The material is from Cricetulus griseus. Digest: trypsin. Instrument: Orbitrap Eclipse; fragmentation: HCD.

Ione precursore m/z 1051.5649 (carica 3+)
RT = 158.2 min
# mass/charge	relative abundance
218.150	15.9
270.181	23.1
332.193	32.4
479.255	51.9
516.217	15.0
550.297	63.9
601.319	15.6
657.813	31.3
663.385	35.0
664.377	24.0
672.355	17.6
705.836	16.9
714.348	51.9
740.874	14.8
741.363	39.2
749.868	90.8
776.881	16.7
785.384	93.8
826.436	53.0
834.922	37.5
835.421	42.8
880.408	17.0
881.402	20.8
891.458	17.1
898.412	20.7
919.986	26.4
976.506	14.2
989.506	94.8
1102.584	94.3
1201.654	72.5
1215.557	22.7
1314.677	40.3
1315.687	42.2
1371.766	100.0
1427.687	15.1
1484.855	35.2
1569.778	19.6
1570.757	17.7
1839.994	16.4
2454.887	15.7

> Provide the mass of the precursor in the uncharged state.
Applying (m/z − 1.00728) × 3 yields 3151.673 Da.

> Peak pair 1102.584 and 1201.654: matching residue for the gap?
That is a gap of 99.070, so it matches valine (V) (residue mass 99.068).

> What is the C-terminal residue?
Lysine, symbol K.

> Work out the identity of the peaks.
y2 218.15 | y3 332.19 | y4 479.26 | y5 550.30 | y6 663.39 | y7 826.44 | y8 989.51 | y9 1102.58 | y10 1201.65 | y12 1371.77 | y13 1484.86 | b5 516.22 | b8 898.41 | b11 1215.56 | b13 1427.69 | b15 1569.78 | b8-H2O 880.41 | b8-NH3 881.40 | VIG internal 270.18

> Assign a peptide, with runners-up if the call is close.
GTWNGPWVSTEVLAAVIGIVIYYLAFNAK
Estimated probability: 0.99